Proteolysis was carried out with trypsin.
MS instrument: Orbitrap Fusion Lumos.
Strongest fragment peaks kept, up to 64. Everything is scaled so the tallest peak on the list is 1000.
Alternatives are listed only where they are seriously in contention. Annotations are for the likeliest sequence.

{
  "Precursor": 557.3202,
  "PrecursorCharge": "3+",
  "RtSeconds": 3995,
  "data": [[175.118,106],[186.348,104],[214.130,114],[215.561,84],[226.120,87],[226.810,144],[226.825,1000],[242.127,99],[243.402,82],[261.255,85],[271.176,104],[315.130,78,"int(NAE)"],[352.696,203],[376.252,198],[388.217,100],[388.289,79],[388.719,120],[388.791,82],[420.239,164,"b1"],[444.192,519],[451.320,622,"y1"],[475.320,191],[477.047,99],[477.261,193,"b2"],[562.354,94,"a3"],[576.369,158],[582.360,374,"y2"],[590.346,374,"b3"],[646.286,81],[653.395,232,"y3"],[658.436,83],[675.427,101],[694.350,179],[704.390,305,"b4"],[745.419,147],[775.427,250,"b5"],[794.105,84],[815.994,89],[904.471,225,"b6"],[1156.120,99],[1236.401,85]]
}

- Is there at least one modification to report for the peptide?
  Yes, report a TMTpro tag on the N-terminus, deamidation on N1 and a TMTpro tag on K10.

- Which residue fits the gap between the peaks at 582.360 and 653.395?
  For a gap of 71.035, the match is alanine (A), with residue mass 71.037.

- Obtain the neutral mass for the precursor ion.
  Taking the proton mass 1.00728 off the m/z and then multiplying by 3 gives 1668.939 Da.

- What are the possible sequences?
  [TMTpro]-N[Deamidated]GINAELAMK[TMTpro]
Certainty: 0.99